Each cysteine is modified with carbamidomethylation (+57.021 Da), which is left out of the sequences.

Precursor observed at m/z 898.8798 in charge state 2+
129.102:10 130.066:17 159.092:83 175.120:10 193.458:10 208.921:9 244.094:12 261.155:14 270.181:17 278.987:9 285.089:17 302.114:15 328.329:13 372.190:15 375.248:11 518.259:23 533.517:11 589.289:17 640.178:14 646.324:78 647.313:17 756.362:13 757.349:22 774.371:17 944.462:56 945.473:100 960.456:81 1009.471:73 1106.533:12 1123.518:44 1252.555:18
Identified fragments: 261.155 y2+ +NK; 518.259 y4+ +EQ; 589.289 y5+ +A; 646.324 y6+ +G; 774.371 y7+ +Q; 960.456 y8+ +W; 1123.518 y9+ +Y; 1252.555 y10+ +E; 302.114 b2+ +WD; 129.102 y1-H2O+; 372.190 y3-NH3+; 756.362 y7-H2O+; 757.349 y7-NH3+; 244.094 internal NE; 159.092 immonium W
Call: WDNEEYWQGAEQNK [99%]
Monoisotopic mass: 1795.7438 Da
Matched intensity: 54%
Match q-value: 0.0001
Observed mass: 1795.745 Da

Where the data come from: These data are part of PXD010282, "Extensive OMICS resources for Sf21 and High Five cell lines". Species listed for the study: Spodoptera frugiperda and Trichoplusia ni. Proteins were proteolysed with trypsin. Fragment m/z values are singly charged equivalents where a charge could be assigned, and as recorded otherwise.